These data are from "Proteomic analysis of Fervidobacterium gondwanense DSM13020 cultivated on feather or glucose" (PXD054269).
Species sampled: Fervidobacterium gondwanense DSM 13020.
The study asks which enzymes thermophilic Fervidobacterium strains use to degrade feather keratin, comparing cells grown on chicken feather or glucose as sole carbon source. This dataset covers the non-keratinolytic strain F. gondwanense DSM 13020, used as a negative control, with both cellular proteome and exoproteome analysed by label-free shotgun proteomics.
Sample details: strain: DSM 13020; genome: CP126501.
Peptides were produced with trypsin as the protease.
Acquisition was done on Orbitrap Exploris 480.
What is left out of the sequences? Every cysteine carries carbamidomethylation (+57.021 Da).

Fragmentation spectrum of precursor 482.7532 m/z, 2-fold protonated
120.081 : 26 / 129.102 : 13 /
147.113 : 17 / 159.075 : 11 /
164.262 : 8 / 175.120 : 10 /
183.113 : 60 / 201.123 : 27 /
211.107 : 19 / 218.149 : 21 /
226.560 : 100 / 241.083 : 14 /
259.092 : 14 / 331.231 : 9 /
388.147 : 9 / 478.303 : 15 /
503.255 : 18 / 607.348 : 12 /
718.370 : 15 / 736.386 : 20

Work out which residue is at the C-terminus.
The residue is lysine (K).

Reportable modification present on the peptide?
No, there is none to report.

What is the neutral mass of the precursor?
First m/z − 1.00728, then × 2: 963.492 Da.

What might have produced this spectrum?
1) EVEEFLAK [99%]

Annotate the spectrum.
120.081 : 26 imm F / 129.102 : 13 y1-H2O /
147.113 : 17 y1 / 159.075 : 11 ? /
164.262 : 8 ? / 175.120 : 10 ? /
183.113 : 60 ? / 201.123 : 27 a2 /
211.107 : 19 b2-H2O / 218.149 : 21 y2 /
226.560 : 100 ? / 241.083 : 14 internal EE-H2O /
259.092 : 14 internal EE / 331.231 : 9 y3 /
388.147 : 9 ? / 478.303 : 15 y4 /
503.255 : 18 ? / 607.348 : 12 y5 /
718.370 : 15 y6-H2O / 736.386 : 20 y6

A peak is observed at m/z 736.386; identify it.
The ion y6 gives the peak at m/z 736.386; it corresponds to the last 6 residues (EEFLAK), charge 1+.

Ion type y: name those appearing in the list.
y1, y2, y3, y4, y5 and y6.

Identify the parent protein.
Leucine--tRNA ligase (leuS, A0A1M7RUM5), residues 278 to 285.